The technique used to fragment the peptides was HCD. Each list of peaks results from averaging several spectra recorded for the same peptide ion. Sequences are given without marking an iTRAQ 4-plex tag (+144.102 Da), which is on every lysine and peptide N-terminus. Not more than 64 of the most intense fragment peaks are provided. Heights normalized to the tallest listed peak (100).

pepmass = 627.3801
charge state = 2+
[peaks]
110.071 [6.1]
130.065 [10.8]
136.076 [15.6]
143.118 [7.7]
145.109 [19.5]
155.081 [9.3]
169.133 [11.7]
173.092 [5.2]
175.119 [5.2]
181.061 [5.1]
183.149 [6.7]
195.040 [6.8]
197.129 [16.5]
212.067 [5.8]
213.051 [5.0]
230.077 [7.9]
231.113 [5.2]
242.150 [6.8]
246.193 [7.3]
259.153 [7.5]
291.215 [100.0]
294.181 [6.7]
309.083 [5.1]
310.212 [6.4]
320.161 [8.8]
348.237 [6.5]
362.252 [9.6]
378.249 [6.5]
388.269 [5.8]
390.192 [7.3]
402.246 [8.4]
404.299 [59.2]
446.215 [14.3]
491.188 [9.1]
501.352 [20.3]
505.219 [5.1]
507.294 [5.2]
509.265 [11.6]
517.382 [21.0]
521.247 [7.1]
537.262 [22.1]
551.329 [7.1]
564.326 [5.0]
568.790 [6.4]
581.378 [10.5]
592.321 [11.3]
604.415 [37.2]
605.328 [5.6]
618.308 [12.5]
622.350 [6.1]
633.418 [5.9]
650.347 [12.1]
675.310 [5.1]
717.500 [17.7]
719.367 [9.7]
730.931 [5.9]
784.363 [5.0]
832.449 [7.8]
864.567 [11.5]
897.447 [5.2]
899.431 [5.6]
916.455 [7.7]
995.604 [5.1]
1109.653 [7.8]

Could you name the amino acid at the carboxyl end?
Lysine, symbol K.

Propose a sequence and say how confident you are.
NMFLSLIK
Confidence: 99%

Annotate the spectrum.
291.215 y1 +K; 404.299 y2 +I; 517.382 y3 +L; 604.415 y4 +S; 717.500 y5 +L; 864.567 y6 +F; 995.604 y7 +M; 259.153 b1 +N; 390.192 b2 +M; 537.262 b3 +F; 650.347 b4 +L; 719.367 b5-H2O; 832.449 b6-H2O; 509.265 a3; 622.350 a4; 145.109 cleaved tag

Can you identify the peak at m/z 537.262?
That's b3 at m/z 537.262, in other words the first 3 residues (NMF), charge 1+.

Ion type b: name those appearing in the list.
b1, b2, b3 and b4.

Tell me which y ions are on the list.
y1, y2, y3, y4, y5, y6 and y7.